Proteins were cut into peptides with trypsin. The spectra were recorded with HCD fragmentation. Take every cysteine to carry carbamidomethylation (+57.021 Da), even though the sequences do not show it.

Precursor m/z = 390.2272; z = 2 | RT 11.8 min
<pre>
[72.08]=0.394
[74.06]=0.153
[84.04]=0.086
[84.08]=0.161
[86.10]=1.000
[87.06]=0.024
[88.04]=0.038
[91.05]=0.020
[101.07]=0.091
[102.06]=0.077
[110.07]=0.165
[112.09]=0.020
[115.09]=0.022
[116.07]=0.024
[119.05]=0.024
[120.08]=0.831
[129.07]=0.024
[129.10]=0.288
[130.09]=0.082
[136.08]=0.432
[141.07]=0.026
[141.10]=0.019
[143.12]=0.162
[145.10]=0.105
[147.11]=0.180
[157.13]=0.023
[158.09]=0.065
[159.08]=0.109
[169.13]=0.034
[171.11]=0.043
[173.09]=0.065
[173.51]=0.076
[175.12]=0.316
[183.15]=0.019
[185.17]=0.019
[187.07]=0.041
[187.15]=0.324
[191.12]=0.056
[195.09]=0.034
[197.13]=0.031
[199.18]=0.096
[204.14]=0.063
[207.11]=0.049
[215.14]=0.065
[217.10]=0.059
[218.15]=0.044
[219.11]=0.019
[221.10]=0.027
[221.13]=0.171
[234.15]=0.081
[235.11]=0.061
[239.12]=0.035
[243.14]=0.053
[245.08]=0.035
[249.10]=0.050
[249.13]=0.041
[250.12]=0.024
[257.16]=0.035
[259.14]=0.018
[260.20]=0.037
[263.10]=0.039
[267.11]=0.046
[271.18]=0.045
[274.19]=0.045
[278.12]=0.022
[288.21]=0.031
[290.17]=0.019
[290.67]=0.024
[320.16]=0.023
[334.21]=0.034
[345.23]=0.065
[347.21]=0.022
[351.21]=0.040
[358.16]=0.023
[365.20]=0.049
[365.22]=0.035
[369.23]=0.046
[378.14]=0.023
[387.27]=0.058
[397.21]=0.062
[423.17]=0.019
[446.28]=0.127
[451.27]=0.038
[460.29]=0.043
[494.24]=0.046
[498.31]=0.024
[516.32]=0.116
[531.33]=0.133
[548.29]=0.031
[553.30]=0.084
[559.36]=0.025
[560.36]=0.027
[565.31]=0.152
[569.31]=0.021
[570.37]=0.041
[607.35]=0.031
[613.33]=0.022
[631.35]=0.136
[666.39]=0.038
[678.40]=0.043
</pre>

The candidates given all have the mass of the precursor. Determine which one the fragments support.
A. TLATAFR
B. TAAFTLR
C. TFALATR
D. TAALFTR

C.

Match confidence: highly likely, 95%
Peak assignments:
175.12  y1
347.21  y3
460.29  y4
531.33  y5
678.40  y6
249.13  b2
320.16  b3
158.09  y1-NH3
259.14  y2-NH3
257.16  y5-H2O 2+
74.06  a1
221.13  a2
86.10  imm L/I
112.09  imm R-NH3
120.08  imm F
Probably co-isolated: VQHEIITGLR, 3+, precursor 389.23. Ions: y2 288.21, y3 345.23, b3 365.20, y4 446.28, b4 494.24, y5 559.36